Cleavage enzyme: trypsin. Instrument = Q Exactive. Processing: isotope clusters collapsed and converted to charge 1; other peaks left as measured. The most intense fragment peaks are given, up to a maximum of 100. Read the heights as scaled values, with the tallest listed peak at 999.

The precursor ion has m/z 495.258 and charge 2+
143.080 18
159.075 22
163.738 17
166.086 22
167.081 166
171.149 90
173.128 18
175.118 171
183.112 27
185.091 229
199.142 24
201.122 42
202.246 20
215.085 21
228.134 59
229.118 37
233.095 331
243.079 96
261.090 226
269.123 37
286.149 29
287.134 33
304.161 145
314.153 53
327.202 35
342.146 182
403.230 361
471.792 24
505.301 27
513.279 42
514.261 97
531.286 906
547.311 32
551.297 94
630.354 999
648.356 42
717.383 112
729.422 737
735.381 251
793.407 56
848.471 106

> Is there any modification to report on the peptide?
None.

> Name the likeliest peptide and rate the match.
EMVVQVER
Chance of being right: 99%

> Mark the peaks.
VV-CO internal	171.149
y1	175.118
VV internal	199.142
VE-CO internal	201.122
VQ internal	228.134
VE internal	229.118
a2	233.095
b2-H2O	243.079
b2	261.090
y2-H2O	286.149
y2-NH3	287.134
y2	304.161
VVQ internal	327.202
b3-H2O	342.146
y3	403.230
y4-H2O	513.279
y4-NH3	514.261
y4	531.286
y5	630.354
y6	729.422